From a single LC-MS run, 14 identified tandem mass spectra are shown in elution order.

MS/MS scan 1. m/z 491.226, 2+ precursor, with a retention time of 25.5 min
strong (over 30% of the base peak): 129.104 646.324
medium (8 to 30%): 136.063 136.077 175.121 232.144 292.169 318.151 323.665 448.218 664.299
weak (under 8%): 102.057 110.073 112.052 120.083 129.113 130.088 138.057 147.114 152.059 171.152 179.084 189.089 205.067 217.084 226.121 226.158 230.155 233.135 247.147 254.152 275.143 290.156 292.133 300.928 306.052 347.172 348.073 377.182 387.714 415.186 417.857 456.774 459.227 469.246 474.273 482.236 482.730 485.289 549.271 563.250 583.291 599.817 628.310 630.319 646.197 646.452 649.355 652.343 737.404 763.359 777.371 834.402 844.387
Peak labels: y1 +R at 175.12 | y3 +SD at 377.18 | y4 +A at 448.22 | y5 +D at 563.25 | y6 +T at 664.30 | y7 +I at 777.37 | y8 +G at 834.40 | b2 +M[Oxidation]G at 205.07 | b3 +I at 318.15 | b3-CH4SO at 254.15 | a3 at 290.16 | precursor-CH4SO++ at 459.23 | imm R at 129.11
Ranked matches: {"M[Oxidation]GITDASDR": "99%"}
Measured neutral mass: 980.437 Da

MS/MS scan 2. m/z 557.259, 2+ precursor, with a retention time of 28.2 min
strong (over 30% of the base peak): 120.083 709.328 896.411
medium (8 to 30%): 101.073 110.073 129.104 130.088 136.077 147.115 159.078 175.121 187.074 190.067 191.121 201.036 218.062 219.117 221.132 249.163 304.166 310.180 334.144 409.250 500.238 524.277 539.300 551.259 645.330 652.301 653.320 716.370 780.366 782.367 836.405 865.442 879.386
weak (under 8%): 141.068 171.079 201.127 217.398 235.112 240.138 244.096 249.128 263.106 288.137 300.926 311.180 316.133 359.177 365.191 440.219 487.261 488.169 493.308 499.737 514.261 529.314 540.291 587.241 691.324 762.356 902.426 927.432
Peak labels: y1 +K at 147.12 | y3 +M[Oxidation]A at 365.19 | y5 +GE at 551.26 | y6 +T at 652.30 | y7 +G at 709.33 | y8 +A at 780.37 | y9 +F at 927.43 | b2 +AD at 187.07 | b3 +F at 334.14 | y1-H2O at 129.10 | y1-NH3 at 130.09 | y2-NH3 at 201.13 | y5-CH4SO at 487.26 | y7-CH4SO at 645.33 | y8-CH4SO at 716.37 | y8-H2O at 762.36 | b3-H2O at 316.13 | a2 at 159.08 | imm F at 120.08
Ranked matches: {"ADFAGTGEM[Oxidation]AK": "90%"}
Measured neutral mass: 1112.503 Da
Probably mixed in: GC[Carbamidomethyl]NEEDVYK [z=2] - b2 at 218.06 | y2 at 310.18 | y3 at 409.25 | y4 at 524.28 | y5 at 653.32 | y6 at 782.37 | y7 at 896.41

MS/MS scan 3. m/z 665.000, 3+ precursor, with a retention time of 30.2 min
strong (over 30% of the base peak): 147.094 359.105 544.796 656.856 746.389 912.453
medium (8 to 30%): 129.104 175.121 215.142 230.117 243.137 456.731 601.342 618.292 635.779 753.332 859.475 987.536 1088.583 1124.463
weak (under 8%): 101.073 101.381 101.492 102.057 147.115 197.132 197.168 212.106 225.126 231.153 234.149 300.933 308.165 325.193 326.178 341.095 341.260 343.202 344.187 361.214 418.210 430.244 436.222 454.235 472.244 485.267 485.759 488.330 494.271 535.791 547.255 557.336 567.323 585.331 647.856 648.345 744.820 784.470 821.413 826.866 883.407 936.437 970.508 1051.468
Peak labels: y1 +K at 147.12 | y2 +S at 234.15 | y7 at 821.41 | y8 +D at 936.44 | y9 +D at 1051.47 | y13++ at 753.33 | y14++ +F at 826.87 | y15++ +I at 883.41 | b3 +KVI at 341.26 | b4 +F at 488.33 | y1-H2O at 129.10 | y13-NH3++ at 744.82 | imm E at 102.06
Ranked matches: {"KVIFPNNEDDSNEEKSK": "90%"}
Measured neutral mass: 1991.978 Da
Probably mixed in: ELTQLKAENER [z=2] - y1 at 175.12 | b2 at 243.14 | b3 at 344.19 | y3 at 418.21 | b4 at 472.24 | y4 at 547.26 | b5 at 585.33 | y5 at 618.29 | y6 at 746.39 | b7 at 784.47 | y7 at 859.48 | y8 at 987.54 | y9 at 1088.58

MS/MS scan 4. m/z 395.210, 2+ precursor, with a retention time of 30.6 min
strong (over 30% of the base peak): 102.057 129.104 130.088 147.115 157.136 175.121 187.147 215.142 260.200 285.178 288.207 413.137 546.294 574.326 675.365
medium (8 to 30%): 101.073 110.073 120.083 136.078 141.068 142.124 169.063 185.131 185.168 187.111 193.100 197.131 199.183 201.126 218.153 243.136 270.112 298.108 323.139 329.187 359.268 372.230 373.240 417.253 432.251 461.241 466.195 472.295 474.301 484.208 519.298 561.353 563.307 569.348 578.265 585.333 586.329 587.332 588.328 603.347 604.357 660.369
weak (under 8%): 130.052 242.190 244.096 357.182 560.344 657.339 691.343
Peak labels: y1 +K at 147.12 | y2 +L at 260.20 | y3 +V at 359.27 | y4 +D at 474.30 | y5 +E at 603.35 | y6 +G at 660.37 | y1-H2O at 129.10 | y1-NH3 at 130.09 | y2-H2O at 242.19 | y5-H2O at 585.33 | b2-H2O at 169.06 | b3-H2O at 298.11 | b4-H2O at 413.14 | a1 at 102.06
Ranked matches: {"EGEDVLK": "99%"}
Measured neutral mass: 788.405 Da

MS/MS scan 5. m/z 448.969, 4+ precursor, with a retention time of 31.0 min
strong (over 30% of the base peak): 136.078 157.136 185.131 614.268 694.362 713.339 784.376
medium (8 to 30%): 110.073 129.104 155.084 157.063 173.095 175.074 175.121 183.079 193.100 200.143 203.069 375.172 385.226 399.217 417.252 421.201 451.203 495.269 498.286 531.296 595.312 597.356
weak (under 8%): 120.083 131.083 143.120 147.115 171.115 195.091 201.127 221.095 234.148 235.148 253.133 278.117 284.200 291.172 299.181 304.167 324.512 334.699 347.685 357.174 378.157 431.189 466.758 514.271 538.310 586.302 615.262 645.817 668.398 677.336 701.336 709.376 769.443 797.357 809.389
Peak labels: y1 +K at 147.12 | y5 at 709.38 | y10++ at 645.82 | b3 +NIM[Oxidation] at 375.17 | y1-H2O at 129.10 | y11-NH3++ at 701.34 | a2 at 200.14 | imm H at 110.07 | imm Y at 136.08
Ranked matches: {"NIM[Oxidation]QDTHDINEYRK": "90%"}
Measured neutral mass: 1791.847 Da
Probably mixed in: IAVYC[Carbamidomethyl]GSK [z=2] - b2 at 185.13 | y2 at 234.15 | b3 at 284.20 | y3 at 291.17 | y4 at 451.20 | y5 at 614.27 | y6 at 713.34 | y7 at 784.38

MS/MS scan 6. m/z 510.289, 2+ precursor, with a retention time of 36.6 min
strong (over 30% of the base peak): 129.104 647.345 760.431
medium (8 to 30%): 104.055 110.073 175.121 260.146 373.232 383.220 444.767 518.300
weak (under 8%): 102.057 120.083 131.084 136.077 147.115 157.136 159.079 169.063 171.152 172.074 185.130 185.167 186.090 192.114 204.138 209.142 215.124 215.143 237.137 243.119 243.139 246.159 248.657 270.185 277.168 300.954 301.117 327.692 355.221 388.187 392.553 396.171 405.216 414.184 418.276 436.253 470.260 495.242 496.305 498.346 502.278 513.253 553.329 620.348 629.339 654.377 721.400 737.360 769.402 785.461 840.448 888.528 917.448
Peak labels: y1 +R at 175.12 | y3 +TE at 405.22 | y4 +I at 518.30 | y5 +E at 647.35 | y6 +I at 760.43 | y7 +K at 888.53 | y7++ at 444.77 | b2 +MK at 260.15 | b3 +I at 373.23 | b4 +E at 502.28 | y3-NH3 at 388.19 | y5-H2O at 629.34 | y7-NH3++ at 436.25 | b2-NH3 at 243.12 | b3-H2O at 355.22 | IT internal at 215.14 | IE internal at 243.14 | imm E at 102.06 | imm M at 104.06
Ranked matches: {"MKIEITER": "99%"}
Measured neutral mass: 1018.563 Da

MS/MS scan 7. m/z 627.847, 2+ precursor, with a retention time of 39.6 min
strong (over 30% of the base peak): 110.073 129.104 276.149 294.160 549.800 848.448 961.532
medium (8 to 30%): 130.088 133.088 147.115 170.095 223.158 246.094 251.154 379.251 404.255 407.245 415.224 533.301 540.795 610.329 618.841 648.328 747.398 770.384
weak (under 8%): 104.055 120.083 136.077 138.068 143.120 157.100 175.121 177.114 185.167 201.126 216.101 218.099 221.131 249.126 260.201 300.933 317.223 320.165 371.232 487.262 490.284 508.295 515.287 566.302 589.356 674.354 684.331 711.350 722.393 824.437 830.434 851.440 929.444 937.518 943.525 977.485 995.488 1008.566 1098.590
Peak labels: y1 +K at 147.12 | y2 +L at 260.20 | y3 +G at 317.22 | y4 +S at 404.26 | y5 +E at 533.30 | y6 +D at 648.33 | y7 +V at 747.40 | y8 +T at 848.45 | y9 +L at 961.53 | y10 +H at 1098.59 | y10++ at 549.80 | b2 +GV at 157.10 | b3 +H at 294.16 | b4 +L at 407.25 | b5 +T at 508.30 | b7 +VD at 722.39 | b8 +E at 851.44 | b10 +SG at 995.49 | y1-NH3 at 130.09 | y5-H2O at 515.29 | y8-H2O at 830.43 | y9-H2O at 943.53 | y10-H2O++ at 540.80 | b3-H2O at 276.15 | b5-H2O at 490.28 | b6-H2O at 589.36 | b10-H2O at 977.49 | a2 at 129.10 | a4 at 379.25 | precursor-H2O++ at 618.84 | TV internal at 201.13 | HL-CO internal at 223.16 | HL internal at 251.15 | imm H at 110.07
Ranked matches: {"GVHLTVDESGLK": "99%"}
Measured neutral mass: 1253.679 Da

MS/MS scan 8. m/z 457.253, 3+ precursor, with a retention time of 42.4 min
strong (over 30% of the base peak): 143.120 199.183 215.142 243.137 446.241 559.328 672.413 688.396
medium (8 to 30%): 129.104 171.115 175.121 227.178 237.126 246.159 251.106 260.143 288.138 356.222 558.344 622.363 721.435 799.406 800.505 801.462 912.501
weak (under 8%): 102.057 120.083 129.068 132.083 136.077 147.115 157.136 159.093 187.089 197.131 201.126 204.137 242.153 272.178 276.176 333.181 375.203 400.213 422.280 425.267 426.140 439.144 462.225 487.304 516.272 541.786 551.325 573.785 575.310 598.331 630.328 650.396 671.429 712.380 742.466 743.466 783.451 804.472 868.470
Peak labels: y1 +R at 175.12 | y3 +HI at 425.27 | y6 +GTE at 712.38 | y7++ +S at 400.21 | y8 +I at 912.50 | b2 +AV at 171.12 | a2 at 143.12 | imm E at 102.06 | imm W at 159.09
Ranked matches: {"AVTWISGTEHIR": "90%"}
Measured neutral mass: 1368.737 Da
Probably mixed in: LEIIAEAR [z=2] - b2 at 243.14 | y2 at 246.16 | b3 at 356.22 | y3 at 375.20 | y4 at 446.24 | y5 at 559.33 | y6 at 672.41 | y7 at 801.46

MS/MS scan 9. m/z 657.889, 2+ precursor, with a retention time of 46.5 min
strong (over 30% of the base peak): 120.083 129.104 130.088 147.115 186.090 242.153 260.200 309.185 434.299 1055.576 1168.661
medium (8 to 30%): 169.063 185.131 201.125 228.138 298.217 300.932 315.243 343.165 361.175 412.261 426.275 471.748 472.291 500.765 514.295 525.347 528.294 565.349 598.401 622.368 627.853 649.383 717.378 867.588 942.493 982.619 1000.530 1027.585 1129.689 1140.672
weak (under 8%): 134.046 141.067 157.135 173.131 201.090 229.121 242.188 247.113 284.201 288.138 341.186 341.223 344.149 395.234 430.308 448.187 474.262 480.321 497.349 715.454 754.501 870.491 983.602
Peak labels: y1 +K at 147.12 | y2 +I at 260.20 | y4 +GI at 430.31 | y6 +PA at 598.40 | y7 +R at 754.50 | y8 +L at 867.59 | y8++ at 434.30 | y9 +D at 982.62 | y10 +F at 1129.69 | y10++ at 565.35 | y11++ +N at 622.37 | b2 +AN at 186.09 | b4 +FD at 448.19 | b6 +LR at 717.38 | b9 +PAG at 942.49 | b9++ at 471.75 | b10 +I at 1055.58 | b10++ at 528.29 | b11 +I at 1168.66 | y1-H2O at 129.10 | y1-NH3 at 130.09 | y2-H2O at 242.19 | b2-NH3 at 169.06 | a10 at 1027.59 | a11 at 1140.67 | DL-CO internal at 201.13 | DL internal at 229.12 | AGI internal at 242.15 | GII internal at 284.20 | imm F at 120.08
Ranked matches: {"ANFDLRPAGIIK": "99%"}
Measured neutral mass: 1313.763 Da

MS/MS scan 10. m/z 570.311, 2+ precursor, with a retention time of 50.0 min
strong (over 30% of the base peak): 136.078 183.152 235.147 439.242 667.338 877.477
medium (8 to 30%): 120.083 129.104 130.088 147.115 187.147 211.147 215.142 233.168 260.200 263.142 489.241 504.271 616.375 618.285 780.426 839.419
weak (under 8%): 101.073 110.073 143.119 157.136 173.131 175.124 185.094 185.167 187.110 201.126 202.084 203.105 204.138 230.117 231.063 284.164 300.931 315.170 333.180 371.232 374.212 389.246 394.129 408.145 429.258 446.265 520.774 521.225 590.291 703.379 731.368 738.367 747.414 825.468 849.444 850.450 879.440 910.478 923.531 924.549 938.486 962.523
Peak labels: y1 +K at 147.12 | y2 +L at 260.20 | y3 +E at 389.25 | y4 +D at 504.27 | y5 +Y at 667.34 | y6 +L at 780.43 | y7 +P at 877.48 | y7++ at 439.24 | y8++ +Y at 520.77 | b2 +VY at 263.14 | y1-H2O at 129.10 | y1-NH3 at 130.09 | y3-H2O at 371.23 | a2 at 235.15 | PL-CO internal at 183.15 | PL internal at 211.15 | YPL internal at 374.21 | YDE internal at 408.15 | PLYD internal at 489.24 | PLYDE internal at 618.29 | PLYDEL internal at 731.37 | imm Y at 136.08
Ranked matches: {"VYPLYDELK": "99%"}
Measured neutral mass: 1138.607 Da
Probably mixed in: DDYMGIIEGK [z=2] - y2 at 204.14 | b2 at 231.06 | y3 at 333.18 | b3 at 394.13 | y4 at 446.27 | y6 at 616.38 | y7 at 747.41 | y8 at 910.48

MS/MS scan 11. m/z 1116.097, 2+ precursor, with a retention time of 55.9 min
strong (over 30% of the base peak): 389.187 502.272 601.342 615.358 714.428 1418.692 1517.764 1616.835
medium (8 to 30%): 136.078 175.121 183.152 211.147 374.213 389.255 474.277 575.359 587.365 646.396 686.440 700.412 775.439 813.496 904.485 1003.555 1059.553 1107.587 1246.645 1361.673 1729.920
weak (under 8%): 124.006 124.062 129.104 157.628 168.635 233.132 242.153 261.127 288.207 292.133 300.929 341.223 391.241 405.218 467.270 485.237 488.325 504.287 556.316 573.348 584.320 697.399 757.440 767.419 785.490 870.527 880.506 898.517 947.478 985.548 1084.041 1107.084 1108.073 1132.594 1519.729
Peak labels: y1 +R at 175.12 | y2 +I at 288.21 | y3 +T at 389.26 | y4 +V at 488.33 | y5 +S at 575.36 | y6 +A at 646.40 | y7 +E at 775.44 | y8 +E at 904.49 | y9 +V at 1003.56 | y10 +E at 1132.59 | y11 +N at 1246.65 | y12 +D at 1361.67 | y13 +G at 1418.69 | y14 +V at 1517.76 | y15 +V at 1616.84 | y16 +L at 1729.92 | y19++ +PYQ at 1059.55 | b2 +IP at 211.15 | b3 +Y at 374.21 | b4 +Q at 502.27 | b5 +L at 615.36 | b6 +V at 714.43 | b7 +V at 813.50 | b8 +G at 870.53 | b9 +D at 985.55 | b6-NH3 at 697.40 | a2 at 183.15 | a4 at 474.28 | a5 at 587.37 | precursor-H2O++ at 1107.08 | precursor-NH3++ at 1107.59 | PY-CO internal at 233.13 | QL internal at 242.15 | PY internal at 261.13 | YQ internal at 292.13 | QLV internal at 341.22 | PYQ internal at 389.19 | YQL internal at 405.22 | YQLV internal at 504.29 | PYQLV internal at 601.34 | PYQLVV internal at 700.41 | imm Y at 136.08
Ranked matches: {"IPYQLVVGDNEVEEASVTIR": "99%"}
Measured neutral mass: 2230.179 Da

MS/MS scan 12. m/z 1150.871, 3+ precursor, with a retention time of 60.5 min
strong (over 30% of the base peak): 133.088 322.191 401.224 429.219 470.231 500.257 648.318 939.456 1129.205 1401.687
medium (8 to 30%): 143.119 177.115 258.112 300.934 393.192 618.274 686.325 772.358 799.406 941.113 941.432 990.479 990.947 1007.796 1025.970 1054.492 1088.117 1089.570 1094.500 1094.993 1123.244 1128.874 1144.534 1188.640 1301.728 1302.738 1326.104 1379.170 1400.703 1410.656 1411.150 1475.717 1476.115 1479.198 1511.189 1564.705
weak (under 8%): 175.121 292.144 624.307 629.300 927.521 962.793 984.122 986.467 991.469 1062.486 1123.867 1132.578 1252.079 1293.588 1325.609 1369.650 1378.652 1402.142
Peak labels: y1 +R at 175.12 | y2 +F at 322.19 | y6 at 648.32 | y7++ +H at 393.19 | y9 +GP at 939.46 | y9++ at 470.23 | y10 +D at 1054.49 | y14++ at 772.36 | y19++ at 1025.97 | y20++ +H at 1094.50 | y23++ +TTI at 1252.08 | b13 at 1400.70 | b26++ at 1402.14 | b28++ +PG at 1479.20 | y20-CH4SO++ at 1062.49 | b4-H2O at 429.22 | b5-H2O at 500.26 | b6-H2O at 629.30 | b7-H2O at 686.33 | b8-H2O at 799.41 | AEG internal at 258.11 | GPH internal at 292.14 | y20++ isotope at 1094.99
Ranked matches: {"EFGIAEGLMTTIHAYTGDQM[Oxidation]TLDGPHPGGDFR": "90%"}
Measured neutral mass: 3449.591 Da

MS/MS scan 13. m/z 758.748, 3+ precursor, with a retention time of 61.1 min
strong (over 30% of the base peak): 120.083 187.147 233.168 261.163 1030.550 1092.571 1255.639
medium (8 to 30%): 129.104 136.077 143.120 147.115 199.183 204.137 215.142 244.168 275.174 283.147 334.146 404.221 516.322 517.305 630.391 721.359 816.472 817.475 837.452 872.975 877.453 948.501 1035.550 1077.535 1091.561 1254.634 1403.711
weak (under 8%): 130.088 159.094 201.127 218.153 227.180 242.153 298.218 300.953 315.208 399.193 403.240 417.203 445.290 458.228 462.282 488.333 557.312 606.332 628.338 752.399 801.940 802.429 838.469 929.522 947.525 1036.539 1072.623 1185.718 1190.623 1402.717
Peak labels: y1 +K at 147.12 | y2 +A at 218.15 | y5 +TTW at 606.33 | y6 +D at 721.36 | y8 +GV at 877.45 | y9 +A at 948.50 | y10 +E at 1077.54 | y11 +L at 1190.62 | y14++ +ANK at 752.40 | y15++ +V at 801.94 | y16++ +A at 837.45 | y17++ +A at 872.98 | y18++ +L at 929.52 | y20++ +SD at 1030.55 | b2 +TI at 215.14 | b4 +SD at 417.20 | y1-H2O at 129.10 | y1-NH3 at 130.09 | y2-NH3 at 201.13 | y7-H2O at 802.43 | b4-H2O at 399.19 | a2 at 187.15 | AAV internal at 242.15 | imm W at 159.09
Ranked matches: {"TISDLAAVANKLEAGVDTTWAK": "99%"}
Measured neutral mass: 2273.222 Da

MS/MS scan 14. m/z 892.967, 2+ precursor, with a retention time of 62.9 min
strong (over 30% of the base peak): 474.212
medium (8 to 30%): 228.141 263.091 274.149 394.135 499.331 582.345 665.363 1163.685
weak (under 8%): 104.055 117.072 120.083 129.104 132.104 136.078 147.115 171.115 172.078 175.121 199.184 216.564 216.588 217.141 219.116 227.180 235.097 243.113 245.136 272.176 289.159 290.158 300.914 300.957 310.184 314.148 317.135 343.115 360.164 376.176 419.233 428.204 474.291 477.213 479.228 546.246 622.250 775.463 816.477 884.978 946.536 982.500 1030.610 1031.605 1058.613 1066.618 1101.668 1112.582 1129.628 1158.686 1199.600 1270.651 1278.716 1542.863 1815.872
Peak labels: y1 +K at 147.12 | y5 at 499.33 | y11 at 1163.69 | y11++ at 582.35 | y12 +D at 1278.72 | b2 +MM at 263.09 | b3 +M at 394.14 | b5 +ID at 622.25 | y1-H2O at 129.10 | a2 at 235.10 | MID internal at 360.16 | MMI internal at 376.18 | PPEILD internal at 665.36 | imm M at 104.06
Ranked matches: {"MMMIDPPEILDPAIAK": "90%"}
Measured neutral mass: 1783.919 Da

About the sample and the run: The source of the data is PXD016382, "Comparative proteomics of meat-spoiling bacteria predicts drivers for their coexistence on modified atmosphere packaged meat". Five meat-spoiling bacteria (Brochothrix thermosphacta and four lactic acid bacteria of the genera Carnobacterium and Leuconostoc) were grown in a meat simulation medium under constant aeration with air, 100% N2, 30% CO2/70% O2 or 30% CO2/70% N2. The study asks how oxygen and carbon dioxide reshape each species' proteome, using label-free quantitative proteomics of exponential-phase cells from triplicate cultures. Recorded for this sample: material: bacterial cells; medium: meat simulation medium; time: exponential growth phase. The digestion used trypsin. Instrument and fragmentation method: Q Exactive HF-X, HCD.